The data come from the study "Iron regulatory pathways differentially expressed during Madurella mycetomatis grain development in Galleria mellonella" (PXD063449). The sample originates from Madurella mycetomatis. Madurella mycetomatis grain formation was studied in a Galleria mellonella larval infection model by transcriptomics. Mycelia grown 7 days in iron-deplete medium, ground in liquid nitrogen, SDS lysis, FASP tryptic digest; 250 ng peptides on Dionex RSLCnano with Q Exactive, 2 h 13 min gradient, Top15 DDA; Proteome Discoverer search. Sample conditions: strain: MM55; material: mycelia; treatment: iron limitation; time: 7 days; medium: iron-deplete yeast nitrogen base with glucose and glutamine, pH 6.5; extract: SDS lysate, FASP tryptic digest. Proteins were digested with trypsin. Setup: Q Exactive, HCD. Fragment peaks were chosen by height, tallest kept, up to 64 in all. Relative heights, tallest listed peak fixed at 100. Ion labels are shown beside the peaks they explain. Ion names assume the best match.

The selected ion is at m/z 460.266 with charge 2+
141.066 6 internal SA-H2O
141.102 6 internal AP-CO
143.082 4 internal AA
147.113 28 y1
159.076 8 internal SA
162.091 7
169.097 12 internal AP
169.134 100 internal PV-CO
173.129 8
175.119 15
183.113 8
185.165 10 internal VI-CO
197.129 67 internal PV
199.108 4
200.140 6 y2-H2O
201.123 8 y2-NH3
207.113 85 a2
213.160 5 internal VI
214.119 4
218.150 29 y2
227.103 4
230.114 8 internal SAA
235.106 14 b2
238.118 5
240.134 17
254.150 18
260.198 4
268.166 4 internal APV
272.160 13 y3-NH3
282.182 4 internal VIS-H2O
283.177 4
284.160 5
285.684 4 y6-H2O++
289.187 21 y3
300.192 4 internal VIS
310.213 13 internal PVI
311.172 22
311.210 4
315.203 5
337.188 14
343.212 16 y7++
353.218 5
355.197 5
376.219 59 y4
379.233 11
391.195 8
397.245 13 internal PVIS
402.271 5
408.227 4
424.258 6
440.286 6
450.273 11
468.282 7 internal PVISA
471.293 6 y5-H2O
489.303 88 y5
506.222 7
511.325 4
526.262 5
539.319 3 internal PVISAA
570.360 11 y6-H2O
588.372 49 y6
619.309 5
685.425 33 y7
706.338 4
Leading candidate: YAPVISAAK
Conf.: confident
Runners-up: none close
Cleavages seen: 7 of 8; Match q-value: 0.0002; Precursor neutral mass: 918.517 Da